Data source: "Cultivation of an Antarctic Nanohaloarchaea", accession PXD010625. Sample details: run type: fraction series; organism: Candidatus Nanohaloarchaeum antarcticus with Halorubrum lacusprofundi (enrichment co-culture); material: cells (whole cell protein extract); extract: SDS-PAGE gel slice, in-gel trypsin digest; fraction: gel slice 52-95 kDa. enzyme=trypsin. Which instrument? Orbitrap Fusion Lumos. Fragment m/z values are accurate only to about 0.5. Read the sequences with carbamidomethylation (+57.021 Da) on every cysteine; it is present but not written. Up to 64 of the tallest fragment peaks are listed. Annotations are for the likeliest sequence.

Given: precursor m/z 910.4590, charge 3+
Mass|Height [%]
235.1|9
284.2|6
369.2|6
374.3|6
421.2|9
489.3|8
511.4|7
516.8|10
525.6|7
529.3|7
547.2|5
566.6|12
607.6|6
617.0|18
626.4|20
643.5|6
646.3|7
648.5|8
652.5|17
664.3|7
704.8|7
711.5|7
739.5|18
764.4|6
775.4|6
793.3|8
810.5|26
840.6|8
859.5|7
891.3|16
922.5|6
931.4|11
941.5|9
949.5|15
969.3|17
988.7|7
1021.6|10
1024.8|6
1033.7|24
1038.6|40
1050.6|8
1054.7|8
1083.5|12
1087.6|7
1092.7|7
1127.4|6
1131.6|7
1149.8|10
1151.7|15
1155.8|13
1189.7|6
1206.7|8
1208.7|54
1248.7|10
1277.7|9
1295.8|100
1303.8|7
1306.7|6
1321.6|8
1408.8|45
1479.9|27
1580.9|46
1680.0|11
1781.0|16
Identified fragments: [(374.3, "y4"), (489.3, "y5"), (626.4, "y6"), (739.5, "y7"), (810.5, "y8"), (1038.6, "y10"), (1151.7, "y11"), (1208.7, "y12"), (1295.8, "y13"), (648.5, "y13 2+"), (1408.8, "y14"), (1479.9, "y15"), (1580.9, "y16"), (1680.0, "y17"), (840.6, "y17 2+"), (1781.0, "y18"), (891.3, "y18 2+"), (969.3, "y20 2+"), (1033.7, "y21 2+"), (1083.5, "y22 2+"), (235.1, "b2"), (421.2, "b4"), (664.3, "b7"), (793.3, "b8"), (949.5, "b10"), (1050.6, "b11"), (1321.6, "b14"), (1021.6, "y10-NH3"), (1277.7, "y13-H2O"), (1024.8, "y21-H2O 2+"), (547.2, "b6-H2O"), (646.3, "b7-H2O"), (775.4, "b8-H2O"), (931.4, "b10-H2O"), (1131.6, "b12-H2O"), (652.5, "b14-H2O 2+")]
Suggested sequence: M[+15.9949]SGEGSVEGVTVTAISGIEVALHDVAGK [confident]
Elemental formula: C115H193N31O43S
Backbone bonds with an ion: 19 of 27
Residues the ladder does not order: M1-S2, G3-E4, G5-S6, G9-V10, E19-V20, V25-K28